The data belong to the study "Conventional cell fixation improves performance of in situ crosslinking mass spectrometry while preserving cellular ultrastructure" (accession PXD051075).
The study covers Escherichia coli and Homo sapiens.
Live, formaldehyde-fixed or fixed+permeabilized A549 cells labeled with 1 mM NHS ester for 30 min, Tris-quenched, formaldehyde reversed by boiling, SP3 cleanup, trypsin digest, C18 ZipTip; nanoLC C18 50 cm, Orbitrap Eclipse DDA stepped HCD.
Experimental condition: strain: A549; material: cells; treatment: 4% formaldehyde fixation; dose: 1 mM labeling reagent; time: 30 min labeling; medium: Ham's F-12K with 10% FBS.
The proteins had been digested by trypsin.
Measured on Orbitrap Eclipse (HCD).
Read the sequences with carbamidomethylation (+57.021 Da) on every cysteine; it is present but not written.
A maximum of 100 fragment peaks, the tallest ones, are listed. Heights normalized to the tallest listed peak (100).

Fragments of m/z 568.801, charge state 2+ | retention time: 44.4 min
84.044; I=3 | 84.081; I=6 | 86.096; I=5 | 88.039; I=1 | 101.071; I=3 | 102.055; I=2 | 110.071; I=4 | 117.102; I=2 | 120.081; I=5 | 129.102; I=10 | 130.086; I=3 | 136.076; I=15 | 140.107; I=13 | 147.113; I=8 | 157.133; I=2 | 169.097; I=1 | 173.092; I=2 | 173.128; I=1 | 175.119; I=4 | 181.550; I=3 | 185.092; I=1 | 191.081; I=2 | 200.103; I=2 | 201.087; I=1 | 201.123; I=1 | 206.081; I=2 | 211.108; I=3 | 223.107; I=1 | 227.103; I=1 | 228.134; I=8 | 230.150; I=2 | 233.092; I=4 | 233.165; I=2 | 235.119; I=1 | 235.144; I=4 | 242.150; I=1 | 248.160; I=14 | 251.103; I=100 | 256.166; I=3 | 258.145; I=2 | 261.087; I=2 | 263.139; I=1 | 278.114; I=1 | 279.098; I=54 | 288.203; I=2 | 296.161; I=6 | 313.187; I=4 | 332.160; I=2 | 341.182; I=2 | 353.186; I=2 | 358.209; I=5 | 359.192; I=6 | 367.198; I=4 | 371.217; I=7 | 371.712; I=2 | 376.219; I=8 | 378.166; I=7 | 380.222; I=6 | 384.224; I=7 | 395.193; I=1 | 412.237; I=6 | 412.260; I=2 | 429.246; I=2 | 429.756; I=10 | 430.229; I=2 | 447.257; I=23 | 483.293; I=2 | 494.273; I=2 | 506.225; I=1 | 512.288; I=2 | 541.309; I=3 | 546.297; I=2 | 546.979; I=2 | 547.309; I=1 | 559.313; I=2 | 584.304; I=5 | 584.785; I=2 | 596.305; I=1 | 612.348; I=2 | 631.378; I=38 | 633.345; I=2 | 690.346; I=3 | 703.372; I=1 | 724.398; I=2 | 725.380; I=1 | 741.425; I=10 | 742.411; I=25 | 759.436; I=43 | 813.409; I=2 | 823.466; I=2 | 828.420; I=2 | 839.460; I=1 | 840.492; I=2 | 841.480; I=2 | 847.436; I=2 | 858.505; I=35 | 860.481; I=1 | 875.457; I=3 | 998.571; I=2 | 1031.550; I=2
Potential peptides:
1) DYVQK[Propionyl]AQTK	0.90
Matched intensity: 77% | Bonds covered: 7 of 8 | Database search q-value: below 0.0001 | Order not fixed by the main ion series: D1-Y2
Labelled peaks: {"immonium Q-NH3": 84.044, "immonium K-NH3": 84.081, "a1": 88.039, "immonium Q": 101.071, "y1-H2O": 129.102, "y1-NH3": 130.086, "immonium Y": 136.076, "y1": 147.113, "internal AQ": 200.103, "internal VQ": 228.134, "y2-H2O": 230.150, "internal YV-CO": 235.144, "y2": 248.160, "a2": 251.103, "internal K[Propionyl]A": 256.166, "b2-H2O": 261.087, "internal YV": 263.139, "b2": 279.098, "internal QK[Propionyl]": 313.187, "y3-H2O": 358.209, "y3-NH3": 359.192, "y6-H2O++": 371.217, "y6-NH3++": 371.712, "y3": 376.219, "b3": 378.166, "y6++": 380.222, "internal QK[Propionyl]A": 384.224, "y4-H2O": 429.246, "y7++": 429.756, "y4-NH3": 430.229, "y4": 447.257, "internal VQK[Propionyl]A": 483.293, "b4": 506.225, "y5": 631.378, "b5": 690.346, "y6-H2O": 741.425, "y6-NH3": 742.411, "y6": 759.436, "y7-H2O": 840.492, "y7-NH3": 841.480, "y7": 858.505}